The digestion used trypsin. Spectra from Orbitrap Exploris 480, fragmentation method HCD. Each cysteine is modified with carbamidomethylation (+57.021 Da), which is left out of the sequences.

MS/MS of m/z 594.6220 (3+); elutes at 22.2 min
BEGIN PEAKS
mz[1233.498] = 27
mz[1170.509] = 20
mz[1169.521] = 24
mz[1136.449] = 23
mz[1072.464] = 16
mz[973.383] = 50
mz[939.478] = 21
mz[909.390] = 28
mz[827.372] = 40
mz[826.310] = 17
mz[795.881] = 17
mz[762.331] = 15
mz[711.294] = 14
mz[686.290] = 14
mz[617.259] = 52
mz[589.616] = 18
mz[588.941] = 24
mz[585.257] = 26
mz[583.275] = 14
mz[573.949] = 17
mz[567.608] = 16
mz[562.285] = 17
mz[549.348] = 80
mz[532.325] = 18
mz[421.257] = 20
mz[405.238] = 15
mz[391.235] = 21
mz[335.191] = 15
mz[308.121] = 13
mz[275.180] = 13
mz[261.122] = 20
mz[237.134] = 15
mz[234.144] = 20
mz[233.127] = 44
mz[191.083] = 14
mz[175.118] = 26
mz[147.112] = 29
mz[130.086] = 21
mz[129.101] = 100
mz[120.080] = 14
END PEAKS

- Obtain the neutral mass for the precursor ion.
  With 1.00728 as the proton mass, (m/z − 1.00728) × 3 = 1780.844 Da.

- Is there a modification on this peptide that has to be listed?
  Yes, the peptide is modified: oxidation on M11.

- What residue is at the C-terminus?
  Lysine, written K.

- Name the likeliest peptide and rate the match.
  {"KALVHPYFDNM(+15.99)DTSK": "99%"}

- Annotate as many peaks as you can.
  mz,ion
147.112,y1
234.144,y2
335.191,y3
711.294,y6
826.310,y7
973.383,y8
1136.449,y9
1233.498,y10
617.259,y10^2+
827.372,y14^2+
549.348,b5
275.180,b5^2+
405.238,b7^2+
129.101,y1-H2O
130.086,y1-NH3
909.390,y8-CH4SO
585.257,y10-CH4SO^2+
532.325,b5-NH3
588.941,prec-NH3^3+
233.127,int. PY-CO
237.134,int. VH
261.122,int. PY
421.257,int. ALVH
120.080,immonium F

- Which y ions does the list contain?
  y1, y2, y3, y6, y7, y8, y9, y10 and y14.

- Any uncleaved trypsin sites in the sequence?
  1, namely after K1.

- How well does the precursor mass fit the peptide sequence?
  Theoretical m/z 594.6224; mass error -0.7 ppm.

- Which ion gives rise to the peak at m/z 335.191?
  At m/z 335.191: y3, corresponding to the last 3 residues (TSK), charge 1+.